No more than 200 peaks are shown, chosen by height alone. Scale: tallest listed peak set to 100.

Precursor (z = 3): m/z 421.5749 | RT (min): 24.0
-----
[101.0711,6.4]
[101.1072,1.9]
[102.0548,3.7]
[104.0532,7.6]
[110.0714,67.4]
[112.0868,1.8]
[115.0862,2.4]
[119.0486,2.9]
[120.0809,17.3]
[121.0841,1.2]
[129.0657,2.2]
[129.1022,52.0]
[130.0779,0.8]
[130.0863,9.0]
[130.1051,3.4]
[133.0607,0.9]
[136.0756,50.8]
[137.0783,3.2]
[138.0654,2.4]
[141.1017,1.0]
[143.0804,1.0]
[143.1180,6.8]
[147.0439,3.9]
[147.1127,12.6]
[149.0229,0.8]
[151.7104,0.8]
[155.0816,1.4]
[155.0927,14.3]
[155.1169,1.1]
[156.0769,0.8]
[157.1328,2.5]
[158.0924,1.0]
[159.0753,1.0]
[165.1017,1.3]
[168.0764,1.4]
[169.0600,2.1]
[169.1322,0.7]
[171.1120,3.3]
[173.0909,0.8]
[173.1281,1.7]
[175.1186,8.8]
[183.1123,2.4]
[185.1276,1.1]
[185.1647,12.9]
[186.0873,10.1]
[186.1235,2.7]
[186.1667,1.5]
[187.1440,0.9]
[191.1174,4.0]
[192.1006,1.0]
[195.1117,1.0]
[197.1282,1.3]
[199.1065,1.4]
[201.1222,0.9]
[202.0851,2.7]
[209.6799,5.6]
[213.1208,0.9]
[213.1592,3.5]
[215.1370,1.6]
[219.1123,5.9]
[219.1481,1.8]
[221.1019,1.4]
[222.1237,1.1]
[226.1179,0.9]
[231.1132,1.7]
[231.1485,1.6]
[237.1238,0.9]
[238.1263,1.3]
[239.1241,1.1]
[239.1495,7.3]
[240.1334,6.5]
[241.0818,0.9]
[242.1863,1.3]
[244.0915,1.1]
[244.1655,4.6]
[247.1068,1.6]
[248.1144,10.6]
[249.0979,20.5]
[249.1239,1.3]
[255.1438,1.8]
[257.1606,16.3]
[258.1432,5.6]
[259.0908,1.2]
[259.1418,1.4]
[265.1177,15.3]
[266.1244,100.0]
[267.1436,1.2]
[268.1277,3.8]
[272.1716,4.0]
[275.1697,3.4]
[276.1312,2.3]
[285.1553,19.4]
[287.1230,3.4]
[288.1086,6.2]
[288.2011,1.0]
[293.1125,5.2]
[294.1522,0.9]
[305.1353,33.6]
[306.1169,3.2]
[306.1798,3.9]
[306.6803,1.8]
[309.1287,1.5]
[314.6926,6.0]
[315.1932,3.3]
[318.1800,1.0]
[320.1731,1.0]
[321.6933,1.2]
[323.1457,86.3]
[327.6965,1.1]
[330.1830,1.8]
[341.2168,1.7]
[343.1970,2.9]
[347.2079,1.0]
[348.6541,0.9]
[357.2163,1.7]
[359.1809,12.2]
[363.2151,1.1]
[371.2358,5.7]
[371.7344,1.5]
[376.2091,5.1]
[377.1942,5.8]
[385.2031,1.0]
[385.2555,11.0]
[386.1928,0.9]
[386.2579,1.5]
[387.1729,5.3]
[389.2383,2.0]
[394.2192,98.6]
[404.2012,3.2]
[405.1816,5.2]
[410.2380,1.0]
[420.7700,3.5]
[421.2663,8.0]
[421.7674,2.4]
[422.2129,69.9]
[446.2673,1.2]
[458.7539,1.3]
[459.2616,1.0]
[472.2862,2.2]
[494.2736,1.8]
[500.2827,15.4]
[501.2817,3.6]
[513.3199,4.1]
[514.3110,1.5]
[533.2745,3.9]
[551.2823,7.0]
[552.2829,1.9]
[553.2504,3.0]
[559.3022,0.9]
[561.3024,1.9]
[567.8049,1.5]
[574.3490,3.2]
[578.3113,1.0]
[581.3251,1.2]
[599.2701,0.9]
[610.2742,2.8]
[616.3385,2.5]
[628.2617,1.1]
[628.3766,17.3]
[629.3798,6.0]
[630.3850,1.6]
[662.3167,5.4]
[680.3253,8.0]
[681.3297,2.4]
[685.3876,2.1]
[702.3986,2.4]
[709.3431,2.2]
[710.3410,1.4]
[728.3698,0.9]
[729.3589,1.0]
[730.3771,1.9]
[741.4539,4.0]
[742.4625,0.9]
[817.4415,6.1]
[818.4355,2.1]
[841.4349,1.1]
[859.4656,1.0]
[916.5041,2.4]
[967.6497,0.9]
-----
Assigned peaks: {"147.1127": "y1 +K", "389.2383": "y3 +LE", "574.3490": "y5 +GK", "702.3986": "y6 +Q", "817.4415": "y7 +D", "916.5041": "y8 +V", "458.7539": "y8++", "494.2736": "y9++ +A", "567.8049": "y10++ +F", "347.2079": "b3 +KFA", "446.2673": "b4 +V", "561.3024": "b5 +D", "129.1022": "y1-H2O", "130.0863": "y1-NH3", "258.1432": "y2-H2O", "371.2358": "y3-H2O", "685.3876": "y6-NH3", "343.1970": "y6-NH3++", "559.3022": "y10-NH3++", "259.1418": "b2-NH3", "330.1830": "b3-NH3", "165.1017": "b3-H2O++", "728.3698": "b7-H2O", "729.3589": "b7-NH3", "101.1072": "a1", "101.0711": "immonium Q", "102.0548": "immonium E", "120.0809": "immonium F", "121.0841": "immonium F isotope", "130.1051": "y1-H2O isotope"}
Candidate: KFAVDQGKLEK 0.90
Modifications: none; Molecular formula: C57H95N15O17; Error: -0.1 ppm; Share of listed intensity explained: 13%; Backbone bonds with an ion: 8 of 10; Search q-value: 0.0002; Observed mass: 1261.703 Da; Residues whose order the peaks leave open: G7-K8, L9-E10

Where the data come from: The proteins were cleaved with trypsin. Analysis was carried out on Q Exactive HF.